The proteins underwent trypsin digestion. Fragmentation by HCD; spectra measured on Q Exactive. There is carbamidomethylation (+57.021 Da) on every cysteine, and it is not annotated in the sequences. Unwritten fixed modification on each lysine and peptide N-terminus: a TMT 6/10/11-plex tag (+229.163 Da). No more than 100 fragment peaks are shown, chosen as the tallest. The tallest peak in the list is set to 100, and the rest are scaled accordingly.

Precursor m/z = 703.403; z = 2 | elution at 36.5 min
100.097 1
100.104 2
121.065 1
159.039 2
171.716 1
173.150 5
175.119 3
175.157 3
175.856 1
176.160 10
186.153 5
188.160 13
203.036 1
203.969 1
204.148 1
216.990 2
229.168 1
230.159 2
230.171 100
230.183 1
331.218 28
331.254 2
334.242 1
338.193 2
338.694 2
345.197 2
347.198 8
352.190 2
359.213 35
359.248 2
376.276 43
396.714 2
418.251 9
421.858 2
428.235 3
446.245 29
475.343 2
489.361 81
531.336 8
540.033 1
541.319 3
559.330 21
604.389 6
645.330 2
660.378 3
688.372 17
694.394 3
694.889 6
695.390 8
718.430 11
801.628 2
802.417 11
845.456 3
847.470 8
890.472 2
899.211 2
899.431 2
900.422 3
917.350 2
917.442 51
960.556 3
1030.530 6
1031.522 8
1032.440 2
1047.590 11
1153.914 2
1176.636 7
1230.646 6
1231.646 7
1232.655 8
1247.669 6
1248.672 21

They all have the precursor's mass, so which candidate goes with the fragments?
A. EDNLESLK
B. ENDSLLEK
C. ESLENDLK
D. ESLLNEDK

C, sequence ESLENDLK. Matching the b and y ions to the spectrum gives 6 for A, 4 for B, 14 for C and 8 for D.

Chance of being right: 99%
Interpreted peaks: 376.276 is y1, 489.361 is y2, 604.389 is y3, 718.430 is y4, 847.470 is y5, 960.556 is y6, 1047.590 is y7, 359.213 is b1, 446.245 is b2, 559.330 is b3, 688.372 is b4, 802.417 is b5, 917.442 is b6, 1030.530 is b7, 359.248 is y1-NH3, 428.235 is b2-H2O, 541.319 is b3-H2O, 899.431 is b6-H2O, 900.422 is b6-NH3, 331.218 is a1, 418.251 is a2, 531.336 is a3, 660.378 is a4, 694.394 is p-H2O 2+, 694.889 is p-NH3 2+, 230.171 is cleaved tag, 695.390 is p-NH3 2+ isotope